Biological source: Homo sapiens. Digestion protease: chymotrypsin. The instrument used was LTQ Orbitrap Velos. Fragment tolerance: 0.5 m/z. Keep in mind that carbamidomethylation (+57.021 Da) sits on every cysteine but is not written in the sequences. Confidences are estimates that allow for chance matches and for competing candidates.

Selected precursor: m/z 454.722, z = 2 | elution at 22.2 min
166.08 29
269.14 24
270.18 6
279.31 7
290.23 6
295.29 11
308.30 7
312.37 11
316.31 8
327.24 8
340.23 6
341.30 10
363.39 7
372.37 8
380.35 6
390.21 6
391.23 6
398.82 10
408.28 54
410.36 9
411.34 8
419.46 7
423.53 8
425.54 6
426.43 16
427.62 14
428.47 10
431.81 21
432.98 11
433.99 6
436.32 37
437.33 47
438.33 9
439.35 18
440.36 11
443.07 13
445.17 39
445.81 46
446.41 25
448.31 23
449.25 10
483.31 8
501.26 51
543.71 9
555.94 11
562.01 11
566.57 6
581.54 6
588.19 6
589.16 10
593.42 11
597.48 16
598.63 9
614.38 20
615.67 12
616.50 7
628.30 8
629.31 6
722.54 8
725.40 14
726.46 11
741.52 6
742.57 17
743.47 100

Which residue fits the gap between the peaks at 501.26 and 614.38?
Between the peaks lies a gap of 113.12, matching leucine or isoleucine (L/I), for which the residue mass is 113.08.

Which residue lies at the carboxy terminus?
Phenylalanine (F).

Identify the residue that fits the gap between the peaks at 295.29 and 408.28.
The match is leucine or isoleucine (L/I): gap 112.99, residue mass 113.08.

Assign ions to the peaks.
166.08: y1; 295.29: y2; 408.28: y3; 593.42: y5; 722.54: y6; 316.31: b3; 501.26: b5; 614.38: b6; 743.47: b7; 390.21: y3-H2O; 391.23: y3-NH3; 483.31: b5-H2O; 725.40: b7-H2O; 445.81: precursor-H2O++

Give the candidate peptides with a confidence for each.
  SVEGQLEF: 0.99

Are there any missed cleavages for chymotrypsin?
Missed sites: 1, after L6.